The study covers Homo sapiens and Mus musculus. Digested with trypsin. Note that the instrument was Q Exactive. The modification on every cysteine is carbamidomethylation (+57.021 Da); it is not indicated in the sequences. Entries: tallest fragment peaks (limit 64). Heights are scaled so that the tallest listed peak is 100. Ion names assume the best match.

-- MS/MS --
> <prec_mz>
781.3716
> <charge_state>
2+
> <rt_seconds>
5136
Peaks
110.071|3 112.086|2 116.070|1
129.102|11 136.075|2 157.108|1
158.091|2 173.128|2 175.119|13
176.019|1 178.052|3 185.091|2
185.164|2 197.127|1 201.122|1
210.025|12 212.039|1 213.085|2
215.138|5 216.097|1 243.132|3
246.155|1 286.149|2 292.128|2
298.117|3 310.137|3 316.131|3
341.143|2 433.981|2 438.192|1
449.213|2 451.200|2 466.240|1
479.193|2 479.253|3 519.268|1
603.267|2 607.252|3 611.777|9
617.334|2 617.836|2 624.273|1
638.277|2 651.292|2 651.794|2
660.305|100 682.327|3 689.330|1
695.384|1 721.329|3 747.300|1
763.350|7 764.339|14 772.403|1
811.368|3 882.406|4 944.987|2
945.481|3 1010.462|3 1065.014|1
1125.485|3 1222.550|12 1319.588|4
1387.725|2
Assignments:
* 660.305 = y11(2+)
* 175.119 = y1
* 1222.550 = y10
* 611.777 = y10(2+)
* 215.138 = a2
* 882.406 = y7
* 1319.588 = y11
* 1010.462 = y8
* 310.137 = PPD internal
* 1125.485 = y9
* 682.327 = y5
* 811.368 = y6
* 243.132 = b2
* 136.075 = imm Y
* 185.091 = PD-28 internal
* 651.794 = y11-17(2+)
* 638.277 = PPDQAE internal
* 651.292 = y11-18(2+)
* 341.143 = PDQ internal
* 603.267 = y10-17(2+)
* 158.091 = y1-17
* 112.086 = imm R-17
* 213.085 = PD internal
* 246.155 = y2
* 519.268 = y4
* 438.192 = PPDQ internal
* 157.108 = y1-18
Interpretation: ELPPDQAEYCIAR 99%
Chemical formula: C67H104N18O23S; Error: +2.8 ppm; Matched intensity: 64%; Cleavages seen: 10 of 12; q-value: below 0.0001; Residues the ladder does not order: E1-L2, C10-I11